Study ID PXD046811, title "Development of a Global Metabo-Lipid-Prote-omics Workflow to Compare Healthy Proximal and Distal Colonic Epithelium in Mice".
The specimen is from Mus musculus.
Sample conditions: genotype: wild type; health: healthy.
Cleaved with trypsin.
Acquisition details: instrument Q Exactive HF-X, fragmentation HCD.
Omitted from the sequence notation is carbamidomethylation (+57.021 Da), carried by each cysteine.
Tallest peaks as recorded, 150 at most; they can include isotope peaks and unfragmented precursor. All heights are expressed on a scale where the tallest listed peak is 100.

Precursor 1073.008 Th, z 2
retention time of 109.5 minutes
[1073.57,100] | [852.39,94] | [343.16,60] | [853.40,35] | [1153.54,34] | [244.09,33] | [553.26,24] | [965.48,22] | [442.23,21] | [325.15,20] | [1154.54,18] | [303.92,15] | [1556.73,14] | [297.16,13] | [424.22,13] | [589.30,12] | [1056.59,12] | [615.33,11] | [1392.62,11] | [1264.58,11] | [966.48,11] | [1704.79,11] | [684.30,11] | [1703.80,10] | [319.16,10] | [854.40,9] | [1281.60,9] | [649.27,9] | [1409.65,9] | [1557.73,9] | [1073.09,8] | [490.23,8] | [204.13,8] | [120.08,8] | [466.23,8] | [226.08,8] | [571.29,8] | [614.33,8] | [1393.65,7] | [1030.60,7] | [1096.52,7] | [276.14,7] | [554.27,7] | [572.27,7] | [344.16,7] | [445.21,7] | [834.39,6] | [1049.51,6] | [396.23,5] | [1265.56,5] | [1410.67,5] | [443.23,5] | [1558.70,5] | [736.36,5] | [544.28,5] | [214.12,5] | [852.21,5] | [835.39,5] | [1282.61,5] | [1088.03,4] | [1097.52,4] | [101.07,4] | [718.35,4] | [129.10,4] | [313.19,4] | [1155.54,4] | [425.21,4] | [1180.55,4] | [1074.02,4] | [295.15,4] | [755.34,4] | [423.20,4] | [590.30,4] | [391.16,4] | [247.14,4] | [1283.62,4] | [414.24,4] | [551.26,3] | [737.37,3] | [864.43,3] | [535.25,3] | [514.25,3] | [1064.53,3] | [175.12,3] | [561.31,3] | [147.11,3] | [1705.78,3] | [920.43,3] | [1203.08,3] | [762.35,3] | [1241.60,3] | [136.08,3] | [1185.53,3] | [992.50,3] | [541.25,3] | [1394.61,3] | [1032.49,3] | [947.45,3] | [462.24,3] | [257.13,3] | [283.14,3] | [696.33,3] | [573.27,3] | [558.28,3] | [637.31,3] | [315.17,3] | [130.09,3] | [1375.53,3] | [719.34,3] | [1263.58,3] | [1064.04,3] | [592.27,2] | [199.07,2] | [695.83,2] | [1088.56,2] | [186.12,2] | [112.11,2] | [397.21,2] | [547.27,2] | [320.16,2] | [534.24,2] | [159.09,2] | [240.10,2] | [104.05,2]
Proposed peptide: ENVVFFQQGMLPAMSFDGK (very strong)
Modified residues: none
Intensity explained: 68%
Cleavages seen: 17 of 18
Protein: UDP-N-acetylhexosamine pyrophosphorylase (Uap1, Q91YN5)
Species: Mus musculus
Order taken from the database: E1-N2
Identified fragments: 101.07 Q immonium, 104.05 M immonium, 120.08 F immonium, 129.10 y1-H2O, 130.09 y1-NH3, 147.11 y1, 186.12 y2-H2O, 204.13 y2, 214.12 int. NV, 226.08 b2-H2O, 244.09 b2, 247.14 int. VF, 257.13 int. QQ, 276.14 int. FQ, 295.15 int. FF, 313.19 int. NVV, 315.17 a3, 319.16 y3, 325.15 b3-H2O, 343.16 b3, 344.16 b3 M+1, 414.24 a4, 423.20 int. FFQ, 424.22 b4-H2O, 442.23 b4, 443.23 b4 M+1, 466.23 y4, 534.24 int. PAMSF, 535.25 y5-H2O, 551.26 int. FFQQ, 553.26 y5, 554.27 y5 M+1, 571.29 b5-H2O, 572.27 b5-NH3, 573.27 b5-NH3 M+1, 589.30 b5, 590.30 b5 M+1, 649.27 int. PAMSFD, 684.30 y6, 696.33 y13-H2O^2+, 718.35 b6-H2O, 719.34 b6-NH3, 736.36 b6, 737.37 b6 M+1, 755.34 y7, 834.39 y8-H2O, 835.39 y8-H2O M+1, 852.39 y8, 853.40 y8 M+1, 854.40 y8 M+2, 864.43 b7, 965.48 y9, 966.48 y9 M+1, 1032.49 b9-NH3, 1049.51 b9, 1096.52 y10, 1097.52 y10 M+1, 1153.54 y11, 1154.54 y11 M+1, 1155.54 y11 M+2, 1180.55 b10, 1263.58 y12-H2O, 1264.58 y12-NH3, 1281.60 y12, 1282.61 y12 M+1, 1283.62 y12 M+2, 1392.62 y13-NH3, 1409.65 y13, 1410.67 y13 M+1, 1556.73 y14, 1557.73 y14 M+1, 1703.80 y15